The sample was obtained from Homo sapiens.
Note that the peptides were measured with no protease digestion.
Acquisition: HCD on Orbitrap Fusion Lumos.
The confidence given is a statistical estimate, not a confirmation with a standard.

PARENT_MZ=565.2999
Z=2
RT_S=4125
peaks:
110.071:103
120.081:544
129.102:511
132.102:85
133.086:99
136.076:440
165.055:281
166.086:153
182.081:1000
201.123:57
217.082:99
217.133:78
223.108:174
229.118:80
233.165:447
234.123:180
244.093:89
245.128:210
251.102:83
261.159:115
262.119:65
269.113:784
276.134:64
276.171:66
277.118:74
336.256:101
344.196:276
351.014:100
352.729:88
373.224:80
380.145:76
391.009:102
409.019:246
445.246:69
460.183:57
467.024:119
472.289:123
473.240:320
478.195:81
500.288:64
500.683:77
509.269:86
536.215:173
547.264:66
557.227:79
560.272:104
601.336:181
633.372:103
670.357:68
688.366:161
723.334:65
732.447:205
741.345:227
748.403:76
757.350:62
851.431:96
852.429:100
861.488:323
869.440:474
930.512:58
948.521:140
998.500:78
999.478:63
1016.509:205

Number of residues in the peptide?
9 residues.

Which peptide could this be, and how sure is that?
LFKPFVESY, probability 99%

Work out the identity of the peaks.
182.081: y1; 269.113: y2; 120.081: imm(F); 869.440: y7; 233.165: a2; 136.076: imm(Y); 861.488: b7; 473.240: int PFVE; 344.196: int PFV; 741.345: y6; 245.128: int PF; 732.447: b6; 1016.509: y8; 948.521: b8; 472.289: int KPFV; 261.159: b2; 560.272: int PFVES; 633.372: b5; 852.429: y7-H2O M+1; 217.082: int ES; 851.431: y7-H2O; 251.102: y2-H2O; 373.224: int FKP; 229.118: int VE; 998.500: y8-H2O; 217.133: int PF-CO; 380.145: y3-H2O; 276.171: int FK; 723.334: y6-H2O; 999.478: y8-NH3; 930.512: b8-H2O; 201.123: int VE-CO